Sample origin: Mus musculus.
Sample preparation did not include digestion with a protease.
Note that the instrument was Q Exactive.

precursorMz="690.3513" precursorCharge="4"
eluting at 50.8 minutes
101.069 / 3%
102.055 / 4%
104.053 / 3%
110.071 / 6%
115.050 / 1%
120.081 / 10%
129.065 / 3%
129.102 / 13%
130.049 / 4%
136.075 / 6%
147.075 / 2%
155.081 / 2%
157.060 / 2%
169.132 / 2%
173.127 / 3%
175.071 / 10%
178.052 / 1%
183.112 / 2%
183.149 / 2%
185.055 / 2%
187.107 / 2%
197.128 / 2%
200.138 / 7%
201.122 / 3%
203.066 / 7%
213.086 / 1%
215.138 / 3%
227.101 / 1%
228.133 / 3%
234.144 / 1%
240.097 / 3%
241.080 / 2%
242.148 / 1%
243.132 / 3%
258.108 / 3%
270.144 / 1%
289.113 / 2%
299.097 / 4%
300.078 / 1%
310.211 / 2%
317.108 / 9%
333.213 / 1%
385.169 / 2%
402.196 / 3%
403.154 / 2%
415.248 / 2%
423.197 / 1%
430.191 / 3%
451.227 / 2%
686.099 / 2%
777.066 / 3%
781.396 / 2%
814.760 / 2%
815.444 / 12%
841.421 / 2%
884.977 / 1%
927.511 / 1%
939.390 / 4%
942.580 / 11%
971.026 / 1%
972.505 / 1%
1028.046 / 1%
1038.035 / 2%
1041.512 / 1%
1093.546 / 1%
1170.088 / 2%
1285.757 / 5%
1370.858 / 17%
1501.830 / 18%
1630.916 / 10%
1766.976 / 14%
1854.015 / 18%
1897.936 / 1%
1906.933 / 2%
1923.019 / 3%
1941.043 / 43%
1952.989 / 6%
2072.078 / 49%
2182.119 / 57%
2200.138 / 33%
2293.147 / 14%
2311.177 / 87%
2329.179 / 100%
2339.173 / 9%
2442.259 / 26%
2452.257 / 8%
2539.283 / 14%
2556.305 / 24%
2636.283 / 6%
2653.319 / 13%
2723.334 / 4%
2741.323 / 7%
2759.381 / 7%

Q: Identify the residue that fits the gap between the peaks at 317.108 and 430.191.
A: The peaks are 113.083 apart, matching leucine or isoleucine (L/I) with residue mass 113.084.

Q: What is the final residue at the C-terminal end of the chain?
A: Leucine or isoleucine, i.e. L/I.

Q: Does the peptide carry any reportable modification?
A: Negative.

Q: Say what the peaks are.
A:
- y7(2+), 415.25
- y8, 942.58
- y11, 1285.76
- y13, 1501.83
- y15, 1766.98
- y16, 1854.02
- y16(2+), 927.51
- y17, 1941.04
- y17(2+), 971.03
- y18, 2072.08
- y19, 2200.14
- y20, 2329.18
- y20(3+), 777.07
- y21, 2442.26
- y21(3+), 814.76
- y22, 2556.31
- b2, 203.07
- b3, 317.11
- b4, 430.19
- y17-H2O, 1923.02
- y19-H2O, 2182.12
- y20-H2O, 2311.18
- y22-NH3, 2539.28
- b2-H2O, 185.06
- b3-H2O, 299.10
- b3-NH3, 300.08
- a2, 175.07
- a3, 289.11
- a4, 402.20
- int. TV-CO, 173.13
- int. TV-H2O, 183.11
- int. IT-H2O, 197.13
- int. NI-CO, 200.14
- int. TV, 201.12
- int. IT, 215.14
- int. NI, 228.13
- int. EQ-H2O, 240.10
- int. IE, 243.13
- int. EQ, 258.11
- imm E, 102.06
- imm M, 104.05
- imm H, 110.07

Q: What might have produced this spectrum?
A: DSNIEQMSSHKSEITELRRTVQGL [0.98]